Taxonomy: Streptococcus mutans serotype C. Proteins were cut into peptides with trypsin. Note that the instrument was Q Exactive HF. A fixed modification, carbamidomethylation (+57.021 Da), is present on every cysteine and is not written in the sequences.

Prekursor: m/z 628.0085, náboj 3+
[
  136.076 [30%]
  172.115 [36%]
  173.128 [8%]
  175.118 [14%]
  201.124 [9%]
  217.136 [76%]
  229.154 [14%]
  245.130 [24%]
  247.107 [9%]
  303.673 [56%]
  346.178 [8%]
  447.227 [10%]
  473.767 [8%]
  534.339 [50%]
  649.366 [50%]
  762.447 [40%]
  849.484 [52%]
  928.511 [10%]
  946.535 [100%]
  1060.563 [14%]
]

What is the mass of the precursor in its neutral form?
1881.004 Da. Working: subtract the proton mass 1.00728 from the m/z, then multiply by 3.

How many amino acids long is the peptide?
Peptide length = 16 residues.

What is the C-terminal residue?
Arginine (R)

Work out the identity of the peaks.
136.076  Imm-Y
173.128  internal TV-CO
175.118  y1
201.124  internal TV
217.136  a2
245.130  b2
473.767  y8++
534.339  y4
649.366  y5
762.447  y6
849.484  y7
928.511  y8-H2O
946.535  y8
1060.563  y9

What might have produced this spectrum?
#1 MIYTVTLNPSIDFIVR: 0.99

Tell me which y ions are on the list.
y1, y4, y5, y6, y7, y8 and y9.

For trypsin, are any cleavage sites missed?
Zero.

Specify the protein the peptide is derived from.
Tagatose-6-phosphate kinase (fxpB, Q8KWU0), residues 1 to 16.